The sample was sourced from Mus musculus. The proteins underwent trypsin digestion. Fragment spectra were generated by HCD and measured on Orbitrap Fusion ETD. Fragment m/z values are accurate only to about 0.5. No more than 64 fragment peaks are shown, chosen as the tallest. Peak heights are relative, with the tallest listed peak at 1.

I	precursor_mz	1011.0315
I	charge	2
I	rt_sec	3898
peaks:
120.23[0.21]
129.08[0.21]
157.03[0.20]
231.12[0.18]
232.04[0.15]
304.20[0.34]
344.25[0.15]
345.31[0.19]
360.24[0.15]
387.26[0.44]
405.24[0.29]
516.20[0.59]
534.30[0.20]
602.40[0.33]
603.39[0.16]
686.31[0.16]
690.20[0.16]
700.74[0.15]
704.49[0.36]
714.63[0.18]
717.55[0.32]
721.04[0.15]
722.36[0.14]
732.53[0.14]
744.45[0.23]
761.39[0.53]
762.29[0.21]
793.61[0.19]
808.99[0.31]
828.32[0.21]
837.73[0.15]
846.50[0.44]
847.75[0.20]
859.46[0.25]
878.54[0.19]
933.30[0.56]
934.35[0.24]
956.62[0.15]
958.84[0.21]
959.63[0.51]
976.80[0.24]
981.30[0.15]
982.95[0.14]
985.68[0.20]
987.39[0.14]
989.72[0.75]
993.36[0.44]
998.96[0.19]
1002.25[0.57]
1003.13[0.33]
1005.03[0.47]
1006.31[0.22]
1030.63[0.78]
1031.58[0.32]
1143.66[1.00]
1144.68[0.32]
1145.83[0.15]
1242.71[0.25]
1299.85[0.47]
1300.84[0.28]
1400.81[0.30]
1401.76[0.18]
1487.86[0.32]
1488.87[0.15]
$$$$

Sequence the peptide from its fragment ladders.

A neutral mass of 2020.048 Da follows from the precursor at m/z 1011.0315 with charge 2+.

From a start of water plus a proton (19.018), the y ions read from the C-terminal end:
y(n) 345.31: +326.29 = maybe Y + Y
y(n) 602.40: +257.09 = a gap consistent with A + W, or C(+57.02) + P, or E + K/Q, or R + T
y(n) 717.55: +115.15 = D
y(n) 846.50: +128.95 = E
y(n) 959.63: +113.13 = L/I
y(n) 1030.63: +71.00 = A
y(n) 1143.66: +113.03 = L/I
y(n) 1242.71: +99.05 = V
y(n) 1299.85: +57.14 = G
y(n) 1400.81: +100.96 = T
y(n) 1487.86: +87.05 = S
Taking the last y ion from MH+ leaves 533.20 = an unread stretch

The b ions, taken from the N-terminus, build up from a proton (1.007):
b2 304.20: +303.19 = a gap consistent with F + R, or M(+15.99) + R
b3 405.24: +101.04 = T
b4 534.30: +129.06 = E
b6 722.36: +188.06 = a gap consistent with G + M, or S + T
b(n) 878.54: +156.18 = a gap consistent with R, or G + V

Putting the steps together: [303.19 Da]TESTGVLALED[257.09 Da][326.29 Da]. This is not a full sequence. L is written for L/I.

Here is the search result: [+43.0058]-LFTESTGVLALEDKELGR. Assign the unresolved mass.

[+43.0058]-LF accounts for the 303.19 gap (calc. 303.158).
KE accounts for the 257.09 gap (calc. 257.138).
LGR accounts for the 326.29 gap (calc. 326.207).
Whole peptide: calculated 2020.048 Da, measured 2020.048.

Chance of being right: 0.85
Annotated peaks:
- immonium F, 120.23
- a1, 129.08
- b2, 304.20
- y3, 345.31
- b3-H2O, 387.26
- b3, 405.24
- b4-H2O or y9(2+), 516.20
- b4, 534.30
- y5, 602.40
- y6, 717.55
- b6, 722.36
- y14(2+), 744.45
- b7-H2O, 761.39
- b7-H2O 13C, 762.29
- y15(2+), 808.99
- y7, 846.50
- y16(2+), 859.46
- b8, 878.54
- y17(2+), 933.30
- y8, 959.63
- precursor-H2O(2+), 1002.25
- y9, 1030.63
- y9 13C, 1031.58
- y10, 1143.66
- y10 13C, 1144.68
- y11, 1242.71
- y12, 1299.85
- y12 13C, 1300.84
- y13, 1400.81
- y14, 1487.86
- y14 13C, 1488.87